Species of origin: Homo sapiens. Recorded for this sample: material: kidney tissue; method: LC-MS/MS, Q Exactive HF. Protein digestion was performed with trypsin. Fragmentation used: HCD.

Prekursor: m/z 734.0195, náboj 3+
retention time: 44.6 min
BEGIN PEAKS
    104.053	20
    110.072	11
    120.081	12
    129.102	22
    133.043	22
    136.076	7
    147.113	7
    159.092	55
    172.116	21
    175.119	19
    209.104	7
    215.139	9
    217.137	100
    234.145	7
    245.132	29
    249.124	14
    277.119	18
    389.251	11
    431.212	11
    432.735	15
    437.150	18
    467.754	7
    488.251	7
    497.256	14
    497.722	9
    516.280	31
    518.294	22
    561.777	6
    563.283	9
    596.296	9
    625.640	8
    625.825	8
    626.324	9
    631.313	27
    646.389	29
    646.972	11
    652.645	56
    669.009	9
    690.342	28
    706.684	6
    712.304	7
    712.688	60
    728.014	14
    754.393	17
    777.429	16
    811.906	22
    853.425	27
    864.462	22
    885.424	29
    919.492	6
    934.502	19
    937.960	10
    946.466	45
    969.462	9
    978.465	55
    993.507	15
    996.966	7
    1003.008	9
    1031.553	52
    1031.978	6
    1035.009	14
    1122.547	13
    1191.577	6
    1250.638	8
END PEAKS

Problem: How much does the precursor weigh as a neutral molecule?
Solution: Taking the proton mass 1.00728 off the m/z and then multiplying by 3 gives 2199.037 Da.

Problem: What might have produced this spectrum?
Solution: MLWM(ox)DKEKEESMKETLR
Estimated probability: 99%
Other candidates: none found

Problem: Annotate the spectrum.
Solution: 104.053 -> M immonium, 159.092 -> W immonium, 175.119 -> y1, 215.139 -> TL internal, 217.137 -> a2, 245.132 -> b2, 389.251 -> y3, 431.212 -> b3, 432.735 -> y7++, 488.251 -> y8-H2O++, 497.256 -> y8++, 518.294 -> y4, 561.777 -> y9++, 625.825 -> y10++, 626.324 -> y10++ M+1, 646.389 -> y5, 652.645 -> y15+++, 690.342 -> y11++, 712.688 -> precursor-CH4SO+++, 728.014 -> precursor-H2O+++, 754.393 -> y12++, 777.429 -> y6, 811.906 -> y13++, 853.425 -> y14-CH4SO++, 864.462 -> y7, 885.424 -> y14++, 946.466 -> y15-CH4SO++, 969.462 -> y15-H2O++, 978.465 -> y15++, 993.507 -> y8, 1003.008 -> y16-CH4SO++, 1035.009 -> y16++, 1122.547 -> y9, 1250.638 -> y10